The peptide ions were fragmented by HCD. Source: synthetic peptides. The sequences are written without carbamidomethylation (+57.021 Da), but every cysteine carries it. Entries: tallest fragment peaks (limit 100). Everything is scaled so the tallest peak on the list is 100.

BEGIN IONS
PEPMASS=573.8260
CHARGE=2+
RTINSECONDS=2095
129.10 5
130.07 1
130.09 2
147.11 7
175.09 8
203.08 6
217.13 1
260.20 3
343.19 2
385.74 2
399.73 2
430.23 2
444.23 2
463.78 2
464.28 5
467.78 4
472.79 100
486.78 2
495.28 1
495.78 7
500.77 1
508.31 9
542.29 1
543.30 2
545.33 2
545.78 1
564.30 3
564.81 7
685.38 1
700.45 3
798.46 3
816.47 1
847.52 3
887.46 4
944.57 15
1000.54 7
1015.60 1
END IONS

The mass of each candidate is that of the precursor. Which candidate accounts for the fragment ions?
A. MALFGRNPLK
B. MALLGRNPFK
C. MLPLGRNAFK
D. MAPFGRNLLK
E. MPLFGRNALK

Option D. The matched b and y ions number 11 for A, 8 for B, 5 for C, 13 for D and 8 for E.

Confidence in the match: 99%
Fragment annotation: 129.10 y1-H2O; 130.09 y1-NH3; 147.11 y1; 175.09 a2; 203.08 b2; 260.20 y2; 444.23 b8++; 464.28 y8-NH3++; 472.79 y8++; 500.77 b9++; 508.31 y9++; 685.38 int PFGRNL; 700.45 y6; 847.52 y7; 887.46 b8; 944.57 y8; 1000.54 b9; 1015.60 y9